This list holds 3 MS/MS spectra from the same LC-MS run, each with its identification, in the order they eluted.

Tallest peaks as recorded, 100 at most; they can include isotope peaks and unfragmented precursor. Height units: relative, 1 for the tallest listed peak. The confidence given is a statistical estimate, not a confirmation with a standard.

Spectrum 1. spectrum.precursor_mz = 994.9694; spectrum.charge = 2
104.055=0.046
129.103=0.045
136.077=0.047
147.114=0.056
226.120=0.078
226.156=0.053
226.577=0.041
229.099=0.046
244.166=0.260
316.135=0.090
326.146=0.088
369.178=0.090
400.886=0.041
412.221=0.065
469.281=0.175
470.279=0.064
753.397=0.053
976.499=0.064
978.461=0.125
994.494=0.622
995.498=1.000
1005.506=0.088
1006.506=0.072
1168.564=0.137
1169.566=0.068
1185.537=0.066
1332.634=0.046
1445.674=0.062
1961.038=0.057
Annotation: {"147.114": "y_1+ +K", "244.166": "y_2+ +P", "469.281": "y_4+ +PQ", "1005.506": "y_9+", "1168.564": "y_10+ +Y", "1445.674": "y_12+ +NY", "229.099": "b_2+ +MP", "316.135": "b_3+ +S", "129.103": "y_1-H2O+", "226.156": "y_2-H2O+", "226.120": "internal PQ", "412.221": "internal PSLN", "104.055": "imm. M", "136.077": "imm. Y", "1006.506": "y_9+ 13C", "1169.566": "y_10+ 13C"}
ID: MPSLNNYYSSQSFPQPK via the M+1 peak
Conf.: secure

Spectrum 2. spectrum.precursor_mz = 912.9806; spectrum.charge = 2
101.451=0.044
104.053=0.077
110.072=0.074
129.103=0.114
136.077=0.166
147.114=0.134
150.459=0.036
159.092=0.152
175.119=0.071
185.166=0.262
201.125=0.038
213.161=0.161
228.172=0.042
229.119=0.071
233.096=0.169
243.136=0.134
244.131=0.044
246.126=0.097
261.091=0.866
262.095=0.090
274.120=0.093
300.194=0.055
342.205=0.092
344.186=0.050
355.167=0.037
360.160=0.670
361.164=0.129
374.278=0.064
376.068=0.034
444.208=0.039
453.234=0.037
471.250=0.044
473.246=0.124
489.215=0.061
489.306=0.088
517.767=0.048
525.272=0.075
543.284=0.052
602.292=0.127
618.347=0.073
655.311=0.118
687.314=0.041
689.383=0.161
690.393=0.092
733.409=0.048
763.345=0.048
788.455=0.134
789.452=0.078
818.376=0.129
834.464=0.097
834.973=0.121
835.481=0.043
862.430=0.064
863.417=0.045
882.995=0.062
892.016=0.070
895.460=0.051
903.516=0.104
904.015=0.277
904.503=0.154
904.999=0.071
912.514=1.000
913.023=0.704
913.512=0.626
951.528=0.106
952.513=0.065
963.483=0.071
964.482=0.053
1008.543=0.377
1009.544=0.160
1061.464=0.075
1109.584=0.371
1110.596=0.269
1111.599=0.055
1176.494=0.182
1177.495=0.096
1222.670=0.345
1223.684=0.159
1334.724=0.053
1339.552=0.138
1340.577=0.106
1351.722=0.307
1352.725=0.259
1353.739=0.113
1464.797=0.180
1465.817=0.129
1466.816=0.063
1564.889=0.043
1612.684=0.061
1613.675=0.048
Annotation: {"147.114": "y_1+ +K", "374.278": "y_3+ +KV", "489.306": "y_4+ +D", "618.347": "y_5+ +E", "689.383": "y_6+ +A", "788.455": "y_7+ +V", "951.528": "y_8+ +Y", "1008.543": "y_9+ +G", "1109.584": "y_10+ +T", "1222.670": "y_11+ +L", "1351.722": "y_12+ +E", "1464.797": "y_13+ +I", "261.091": "b_2+ +ME", "360.160": "b_3+ +V", "473.246": "b_4+ +I", "602.292": "b_5+ +E", "129.103": "y_1-H2O+", "228.172": "y_2-H2O+", "233.096": "a_2+", "185.166": "internal VI-CO", "201.125": "internal EV-CO", "213.161": "internal VI", "229.119": "internal EV", "243.136": "internal IE", "244.131": "internal DK", "342.205": "internal EVI", "344.186": "internal ELT", "444.208": "internal AEDK", "471.250": "internal EVIE", "104.053": "imm. M", "136.077": "imm. Y", "262.095": "b_2+ 13C", "361.164": "b_3+ 13C", "789.452": "y_7+ 13C", "1009.544": "y_9+ 13C", "1110.596": "y_10+ 13C", "1111.599": "y_10+ 13C2", "1352.725": "y_12+ 13C", "1353.739": "y_12+ 13C2"}
ID: MEVIELTGYVAEDKVK via the M+1 peak
Conf.: secure

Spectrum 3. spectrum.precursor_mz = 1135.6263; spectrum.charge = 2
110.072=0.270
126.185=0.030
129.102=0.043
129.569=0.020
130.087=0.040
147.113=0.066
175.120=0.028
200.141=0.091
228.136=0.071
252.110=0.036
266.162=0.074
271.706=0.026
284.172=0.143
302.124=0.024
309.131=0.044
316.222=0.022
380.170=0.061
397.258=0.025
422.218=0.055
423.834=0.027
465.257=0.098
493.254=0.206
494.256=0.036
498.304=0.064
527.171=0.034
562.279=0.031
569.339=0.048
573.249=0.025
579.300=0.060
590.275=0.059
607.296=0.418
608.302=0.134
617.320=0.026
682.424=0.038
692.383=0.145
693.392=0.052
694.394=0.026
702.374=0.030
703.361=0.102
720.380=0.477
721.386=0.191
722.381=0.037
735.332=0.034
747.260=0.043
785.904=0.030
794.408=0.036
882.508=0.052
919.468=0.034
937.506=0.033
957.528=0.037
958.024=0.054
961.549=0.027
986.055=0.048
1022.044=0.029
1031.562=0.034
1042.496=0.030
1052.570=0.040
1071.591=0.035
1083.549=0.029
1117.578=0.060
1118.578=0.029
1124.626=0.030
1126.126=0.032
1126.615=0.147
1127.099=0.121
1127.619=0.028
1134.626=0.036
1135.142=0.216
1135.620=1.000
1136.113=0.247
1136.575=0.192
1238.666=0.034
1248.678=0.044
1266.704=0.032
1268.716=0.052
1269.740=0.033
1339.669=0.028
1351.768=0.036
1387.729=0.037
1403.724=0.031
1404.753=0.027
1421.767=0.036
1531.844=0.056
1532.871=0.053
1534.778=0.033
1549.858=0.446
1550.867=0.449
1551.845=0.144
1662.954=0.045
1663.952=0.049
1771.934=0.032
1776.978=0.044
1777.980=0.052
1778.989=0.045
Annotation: {"147.113": "y_1+ +K", "284.172": "y_2+ +H", "397.258": "y_3+ +L", "498.304": "y_4+ +T", "569.339": "y_5+ +A", "682.424": "y_6+ +L", "882.508": "y_8+ +AE", "1124.626": "y_10+ +LE", "1238.666": "y_11+ +N", "1351.768": "y_12+ +L", "1549.858": "y_14+ +PT", "1662.954": "y_15+ +I", "1776.978": "y_16+ +N", "957.528": "y_17++ +H", "986.055": "y_18++ +G", "228.136": "b_2+ +NI", "493.254": "b_5+ +AGH", "607.296": "b_6+ +N", "720.380": "b_7+ +I", "1031.562": "b_10+ +PTL", "1387.729": "b_13+ +NLE", "794.408": "b_15++ +AE", "1771.934": "b_17+ +LA", "129.102": "y_1-H2O+", "130.087": "y_1-NH3+", "266.162": "y_2-H2O+", "1531.844": "y_14-H2O+", "590.275": "b_6-NH3+", "702.374": "b_7-H2O+", "703.361": "b_7-NH3+", "785.904": "b_15-NH3++", "200.141": "a_2+", "465.257": "a_5+", "579.300": "a_6+", "692.383": "a_7+", "1126.126": "precursor-H2O++", "1126.615": "precursor-NH3++", "252.110": "internal HN", "309.131": "internal GHN", "380.170": "internal AGHN", "422.218": "internal GHNI", "110.072": "imm. H", "494.256": "b_5+ 13C", "608.302": "b_6+ 13C", "693.392": "a_7+ 13C", "694.394": "a_7+ 13C2", "721.386": "b_7+ 13C", "958.024": "y_17++ 13C", "1550.867": "y_14+ 13C", "1663.952": "y_15+ 13C", "1777.980": "y_16+ 13C", "1778.989": "y_16+ 13C2"}
ID: NIAGHNIPTLNLEAELATLHK via the M+1 peak
Conf.: secure

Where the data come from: Organism: Saccharomyces cerevisiae. Conditions of this sample: material: mitochondria; genotype: wild type; method: Orbitrap Exploris 480, DDA positive mode. The peptides result from digestion with trypsin. Fragmentation method: HCD.